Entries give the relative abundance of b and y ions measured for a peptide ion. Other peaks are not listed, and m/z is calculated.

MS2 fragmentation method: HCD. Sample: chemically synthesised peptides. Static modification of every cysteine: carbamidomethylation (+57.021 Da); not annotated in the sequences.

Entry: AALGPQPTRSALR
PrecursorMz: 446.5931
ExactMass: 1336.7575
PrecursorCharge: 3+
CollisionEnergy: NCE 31
masses: [143.081, 175.119, 256.166, 288.203, 313.187, 359.240, 400.741, 446.272, 464.770, 513.296, 541.807, 598.349, 633.867, 800.474]
heights: [9, 7, 2, 1, 1, 1, 13, 4, 4, 38, 100, 60, 8, 1]
ann: ["b2", "y1", "b3", "y2", "b4", "y3", "y7^2+", "y4", "y8^2+", "y9^2+", "y10^2+", "y11^2+", "y12^2+", "y7"]

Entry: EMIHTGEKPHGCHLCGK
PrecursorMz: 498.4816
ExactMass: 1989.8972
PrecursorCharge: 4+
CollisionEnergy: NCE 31
masses: [147.113, 204.134, 261.090, 355.829, 364.165, 477.249, 484.713, 494.231, 533.240, 539.917, 577.612, 615.604, 621.292, 690.319, 740.843]
heights: [5, 4, 3, 5, 7, 6, 7, 100, 12, 15, 5, 3, 3, 6, 6]
ann: ["y1", "y2", "b2", "y9^3+", "y3", "y4", "y8^2+", "y13^3+", "y9^2+", "y14^3+", "y15^3+", "b16^3+", "y16^3+", "y12^2+", "y13^2+"]

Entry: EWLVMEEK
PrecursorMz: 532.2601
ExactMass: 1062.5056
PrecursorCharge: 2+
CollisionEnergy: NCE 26
masses: [147.113, 276.155, 316.129, 318.157, 374.699, 405.198, 429.213, 467.739, 528.282, 536.238, 635.307, 748.391, 934.470]
heights: [3, 10, 12, 2, 11, 15, 3, 2, 1, 100, 74, 60, 2]
ann: ["y1", "y2", "b2", "y5^2+", "y6^2+", "y3", "b3", "y7^2+", "b4", "y4", "y5", "y6", "y7"]

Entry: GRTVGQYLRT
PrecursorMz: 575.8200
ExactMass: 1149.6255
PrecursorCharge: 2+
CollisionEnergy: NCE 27
masses: [120.066, 214.130, 276.167, 300.167, 315.178, 381.698, 389.251, 414.246, 438.240, 469.259, 471.267, 516.291, 547.309, 552.314, 599.326, 680.373, 737.394, 762.389, 836.462, 875.473, 937.510]
heights: [8, 25, 8, 2, 10, 7, 5, 5, 5, 3, 2, 100, 7, 12, 22, 6, 37, 21, 17, 14, 31]
ann: ["y1", "b2", "y2", "b6^2+", "b3", "b7^2+", "y3", "b4", "b8^2+", "y8^2+", "b5", "b9^2+", "y9^2+", "y4", "b6", "y5", "y6", "b7", "y7", "b8", "y8"]

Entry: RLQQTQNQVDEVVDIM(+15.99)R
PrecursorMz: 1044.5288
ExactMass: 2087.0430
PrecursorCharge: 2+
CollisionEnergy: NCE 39
masses: [175.119, 270.192, 398.251, 435.238, 499.262, 526.310, 548.797, 606.310, 627.357, 670.831, 755.416, 869.459, 997.517, 1096.586, 1211.613, 1340.655, 1439.724, 1538.792, 1653.819]
heights: [95, 9, 20, 19, 20, 13, 4, 8, 17, 4, 29, 19, 22, 16, 100, 33, 4, 3, 58]
ann: ["y1", "b2", "b3", "y3", "b8^2+", "b4", "b9^2+", "b10^2+", "b5", "b11^2+", "b6", "b7", "b8", "b9", "b10", "b11", "b12", "b13", "b14"]

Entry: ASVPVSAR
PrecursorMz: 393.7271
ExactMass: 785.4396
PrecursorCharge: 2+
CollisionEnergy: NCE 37
masses: [159.076, 175.119, 216.632, 246.156, 258.145, 265.158, 333.188, 355.198, 432.257, 454.266, 529.309, 628.378, 715.410]
heights: [14, 24, 1, 4, 1, 21, 43, 3, 39, 1, 100, 4, 1]
ann: ["b2", "y1", "y4^2+", "y2", "b3", "y5^2+", "y3", "b4", "y4", "b5", "y5", "y6", "y7"]